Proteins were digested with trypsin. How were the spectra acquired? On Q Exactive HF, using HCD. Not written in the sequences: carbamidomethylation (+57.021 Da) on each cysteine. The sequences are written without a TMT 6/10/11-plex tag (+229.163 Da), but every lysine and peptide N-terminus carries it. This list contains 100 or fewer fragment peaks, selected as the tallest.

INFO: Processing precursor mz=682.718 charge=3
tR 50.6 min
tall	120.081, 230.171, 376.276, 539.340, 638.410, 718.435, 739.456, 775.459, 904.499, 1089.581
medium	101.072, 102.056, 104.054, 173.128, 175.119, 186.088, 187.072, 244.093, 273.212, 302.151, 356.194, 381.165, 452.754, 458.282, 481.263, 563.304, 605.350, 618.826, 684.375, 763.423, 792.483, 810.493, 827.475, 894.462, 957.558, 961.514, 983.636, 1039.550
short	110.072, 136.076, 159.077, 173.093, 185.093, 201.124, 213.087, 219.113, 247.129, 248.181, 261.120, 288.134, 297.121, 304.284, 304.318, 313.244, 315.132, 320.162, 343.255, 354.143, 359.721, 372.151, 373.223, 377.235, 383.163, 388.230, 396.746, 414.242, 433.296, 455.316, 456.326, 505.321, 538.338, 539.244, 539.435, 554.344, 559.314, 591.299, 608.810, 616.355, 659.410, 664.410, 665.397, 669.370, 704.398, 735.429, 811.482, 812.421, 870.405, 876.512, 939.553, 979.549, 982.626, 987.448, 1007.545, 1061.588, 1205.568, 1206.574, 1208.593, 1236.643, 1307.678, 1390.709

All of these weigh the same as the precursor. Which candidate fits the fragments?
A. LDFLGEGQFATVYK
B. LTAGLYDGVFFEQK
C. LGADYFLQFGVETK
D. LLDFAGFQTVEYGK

A; LDFLGEGQFATVYK.

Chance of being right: 99%
Peak assignments:
| m/z | ion |
|---|---|
| 376.276 | y1 |
| 539.340 | y2 |
| 638.410 | y3 |
| 739.456 | y4 |
| 810.493 | y5 |
| 957.558 | y6 |
| 343.255 | b1 |
| 458.282 | b2 |
| 605.350 | b3 |
| 718.435 | b4 |
| 775.459 | b5 |
| 904.499 | b6 |
| 961.514 | b7 |
| 1089.581 | b8 |
| 1236.643 | b9 |
| 1307.678 | b10 |
| 792.483 | y5-H2O |
| 396.746 | y5-H2O++ |
| 939.553 | y6-H2O |
| 1390.709 | b11-H2O |
| 1061.588 | a8 |
| 159.077 | int. GE-CO |
| 173.093 | int. AT |
| 173.128 | int. TV-CO |
| 186.088 | int. GQ |
| 187.072 | int. GE |
| 201.124 | int. TV |
| 219.113 | int. FA |
| 244.093 | int. GEG |
| 297.121 | int. EGQ-H2O |
| 302.151 | int. FAT-H2O |
| 315.132 | int. EGQ |
| 320.162 | int. FAT |
| 372.151 | int. GEGQ |
| 101.072 | Imm-Q |
| 102.056 | Imm-E |
| 120.081 | Imm-F |
| 136.076 | Imm-Y |
| 230.171 | whole tag |